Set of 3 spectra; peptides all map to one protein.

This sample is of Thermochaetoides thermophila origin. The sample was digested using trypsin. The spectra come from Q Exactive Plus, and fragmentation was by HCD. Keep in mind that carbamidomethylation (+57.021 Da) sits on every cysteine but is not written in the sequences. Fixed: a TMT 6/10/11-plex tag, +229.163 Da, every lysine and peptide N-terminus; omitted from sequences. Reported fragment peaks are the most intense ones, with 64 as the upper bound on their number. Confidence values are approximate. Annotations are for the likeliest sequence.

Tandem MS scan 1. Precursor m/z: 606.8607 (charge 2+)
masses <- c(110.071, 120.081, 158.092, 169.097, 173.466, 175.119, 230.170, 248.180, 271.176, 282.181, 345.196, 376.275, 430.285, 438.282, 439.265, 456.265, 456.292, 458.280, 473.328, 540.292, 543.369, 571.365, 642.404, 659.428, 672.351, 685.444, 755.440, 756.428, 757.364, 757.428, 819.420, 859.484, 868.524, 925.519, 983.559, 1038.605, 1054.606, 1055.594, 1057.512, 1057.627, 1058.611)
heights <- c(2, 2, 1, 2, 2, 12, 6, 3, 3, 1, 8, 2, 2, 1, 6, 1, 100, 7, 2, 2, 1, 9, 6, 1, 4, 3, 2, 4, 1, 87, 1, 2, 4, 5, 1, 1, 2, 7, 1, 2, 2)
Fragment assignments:
y1-NH3	158.092
PA internal	169.097
y1	175.119
intact tag	230.170
y2-NH3	271.176
PAL internal	282.181
b1	345.196
a2	430.285
y4-H2O	438.282
y4-NH3	439.265
y4	456.292
b2	458.280
a3	543.369
b3	571.365
b4	642.404
y7	755.440
b5	757.428
y8	868.524
b7	925.519
b8	1038.605
Peptide: DLLADPALR
Match confidence: 99%

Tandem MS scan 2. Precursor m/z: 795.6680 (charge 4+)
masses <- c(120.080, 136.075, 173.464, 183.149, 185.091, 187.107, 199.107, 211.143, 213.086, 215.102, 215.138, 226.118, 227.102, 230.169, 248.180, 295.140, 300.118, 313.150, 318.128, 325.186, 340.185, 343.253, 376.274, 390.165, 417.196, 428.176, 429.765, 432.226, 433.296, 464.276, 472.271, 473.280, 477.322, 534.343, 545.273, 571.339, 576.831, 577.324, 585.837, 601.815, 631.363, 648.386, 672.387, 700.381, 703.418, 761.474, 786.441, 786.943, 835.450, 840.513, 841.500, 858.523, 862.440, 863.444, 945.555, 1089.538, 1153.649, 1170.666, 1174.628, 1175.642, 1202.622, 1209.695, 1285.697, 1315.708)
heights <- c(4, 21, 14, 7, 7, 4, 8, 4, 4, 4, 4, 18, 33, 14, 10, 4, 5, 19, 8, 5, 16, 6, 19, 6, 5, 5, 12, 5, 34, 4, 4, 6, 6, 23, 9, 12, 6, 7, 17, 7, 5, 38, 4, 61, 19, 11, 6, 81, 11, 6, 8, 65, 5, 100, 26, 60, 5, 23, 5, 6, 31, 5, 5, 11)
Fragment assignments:
immonium Y	136.075
PL-CO internal	183.149
SP internal	185.091
DV-CO internal	187.107
PE-CO internal	199.107
PL internal	211.143
DP internal	213.086
DV internal	215.102
IT internal	215.138
PQ internal	226.118
PE internal	227.102
intact tag	230.169
PQS-H2O internal	295.140
TTD-H2O internal	300.118
PQS internal	313.150
TTD internal	318.128
PLN internal	325.186
PEL internal	340.185
y1	376.274
EYP internal	390.165
TTDV internal	417.196
DPQS internal	428.176
y6++	429.765
y2	433.296
y7-H2O++	464.276
b3	472.271
y7++	473.280
y3	534.343
b4	571.339
y9-H2O++	576.831
y9-NH3++	577.324
y9++	585.837
y4-NH3	631.363
y4	648.386
a5	672.387
b5	700.381
y5	761.474
a6	835.450
y6-H2O	840.513
y6-NH3	841.500
y6	858.523
b6	863.444
y7	945.555
b8	1089.538
y9-NH3	1153.649
y9	1170.666
a9	1174.628
b9	1202.622
y10	1285.697
b10	1315.708
Peptide: QGGVEYPELITTDVYDPQSPLNTGK
Match confidence: 99%

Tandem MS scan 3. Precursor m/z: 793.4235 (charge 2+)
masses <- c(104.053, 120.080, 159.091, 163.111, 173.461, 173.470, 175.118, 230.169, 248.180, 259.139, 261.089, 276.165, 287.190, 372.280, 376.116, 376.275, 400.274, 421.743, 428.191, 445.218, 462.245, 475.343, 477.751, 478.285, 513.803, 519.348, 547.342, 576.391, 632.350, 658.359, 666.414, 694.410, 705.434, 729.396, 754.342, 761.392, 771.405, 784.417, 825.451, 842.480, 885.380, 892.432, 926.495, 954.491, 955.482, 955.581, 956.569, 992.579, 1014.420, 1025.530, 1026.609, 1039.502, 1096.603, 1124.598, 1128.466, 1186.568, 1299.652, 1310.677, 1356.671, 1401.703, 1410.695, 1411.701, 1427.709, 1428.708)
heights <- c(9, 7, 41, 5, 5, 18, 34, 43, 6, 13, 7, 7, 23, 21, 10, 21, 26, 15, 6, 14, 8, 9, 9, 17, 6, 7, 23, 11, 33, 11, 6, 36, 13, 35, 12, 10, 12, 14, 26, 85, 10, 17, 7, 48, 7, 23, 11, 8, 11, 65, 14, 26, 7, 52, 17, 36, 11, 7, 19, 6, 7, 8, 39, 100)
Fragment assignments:
immonium M	104.053
immonium F	120.080
immonium W	159.091
y1	175.118
intact tag	230.169
y2-NH3	259.139
ME internal	261.089
y2	276.165
b1	287.190
a2	372.280
b2	400.274
y3-NH3	445.218
y3	462.245
a3	519.348
b3	547.342
y5	632.350
a4	666.414
b4	694.410
y6	761.392
parent-H2O++	784.417
b5	825.451
y7	892.432
a6	926.495
b6	954.491
b7	1025.530
y8	1039.502
a8	1096.603
b8	1124.598
y9	1186.568
y10	1299.652
b9	1310.677
Peptide: GLFFMEAVWTR
Match confidence: 99%

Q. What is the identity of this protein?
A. D-xylose 1-dehydrogenase (NADP(+), D-xylono-1,5-lactone-forming) (CTHT_0008410, G0S017, Chaetomium thermophilum).

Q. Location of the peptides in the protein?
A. DLLADPALR (24-32), GLFFMEAVWTR (131-141), QGGVEYPELITTDVYDPQSPLNTGK (366-390).

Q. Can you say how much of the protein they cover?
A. The covered part amounts to 45 of 391 residues (12%).